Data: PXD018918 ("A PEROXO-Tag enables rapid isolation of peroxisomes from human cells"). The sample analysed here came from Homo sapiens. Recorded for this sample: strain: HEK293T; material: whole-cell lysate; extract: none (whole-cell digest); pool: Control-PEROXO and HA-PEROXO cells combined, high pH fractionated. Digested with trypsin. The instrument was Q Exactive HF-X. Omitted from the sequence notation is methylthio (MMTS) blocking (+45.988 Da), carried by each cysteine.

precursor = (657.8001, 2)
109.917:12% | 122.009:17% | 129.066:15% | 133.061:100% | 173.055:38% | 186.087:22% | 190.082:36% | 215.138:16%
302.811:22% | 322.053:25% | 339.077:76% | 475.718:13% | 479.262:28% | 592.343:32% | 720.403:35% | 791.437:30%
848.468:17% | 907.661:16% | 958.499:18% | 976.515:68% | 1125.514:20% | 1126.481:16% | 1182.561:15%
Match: EIVHIQAGQCGN
ID confidence: low
Not ruled out: EIVHLQAGQCGN, low
Observed mass: 1313.586 Da
Assignments (first sequence): 129.066 -> int(AG); 133.061 -> y1; 173.055 -> y2-NH3; 186.087 -> int(GQ); 190.082 -> y2; 215.138 -> a2; 322.053 -> y3-NH3; 339.077 -> y3; 479.262 -> b4; 592.343 -> b5; 720.403 -> b6; 791.437 -> b7; 848.468 -> b8; 958.499 -> b9-H2O; 976.515 -> b9; 1125.514 -> b10